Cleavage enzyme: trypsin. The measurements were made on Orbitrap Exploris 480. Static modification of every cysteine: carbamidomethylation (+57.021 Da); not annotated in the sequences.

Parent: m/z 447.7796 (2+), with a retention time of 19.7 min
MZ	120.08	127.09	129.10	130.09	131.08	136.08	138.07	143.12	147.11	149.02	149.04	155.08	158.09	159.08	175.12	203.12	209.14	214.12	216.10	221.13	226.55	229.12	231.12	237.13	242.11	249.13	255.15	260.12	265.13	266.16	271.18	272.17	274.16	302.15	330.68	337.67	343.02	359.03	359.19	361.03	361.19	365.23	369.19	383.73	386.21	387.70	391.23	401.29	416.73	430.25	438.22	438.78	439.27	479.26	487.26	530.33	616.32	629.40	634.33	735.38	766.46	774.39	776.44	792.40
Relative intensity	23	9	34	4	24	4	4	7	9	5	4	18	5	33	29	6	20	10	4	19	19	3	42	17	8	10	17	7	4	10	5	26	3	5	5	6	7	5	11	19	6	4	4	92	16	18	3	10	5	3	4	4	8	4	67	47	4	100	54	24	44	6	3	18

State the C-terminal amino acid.
Arginine, symbol R.

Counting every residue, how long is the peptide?
A total of 7 residues.

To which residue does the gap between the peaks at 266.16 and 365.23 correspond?
A residue mass of 99.07, that of valine (V), matches the observed gap of 99.07.

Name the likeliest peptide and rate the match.
* KHVEIIR, probability 98%

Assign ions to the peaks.
158.09 = y1-NH3 | 175.12 = y1 | 249.13 = b2-NH3 | 266.16 = b2 | 271.18 = y2-NH3 | 365.23 = b3 | 383.73 = y6++ | 401.29 = y3 | 438.78 = precursor-H2O++ | 439.27 = precursor-NH3++ | 479.26 = internal-HVEI | 530.33 = y4 | 629.40 = y5 | 766.46 = y6

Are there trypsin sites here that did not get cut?
The missed-cleavage count is 1, with no cut after K1.

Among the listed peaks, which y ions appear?
y1, y3, y4, y5 and y6.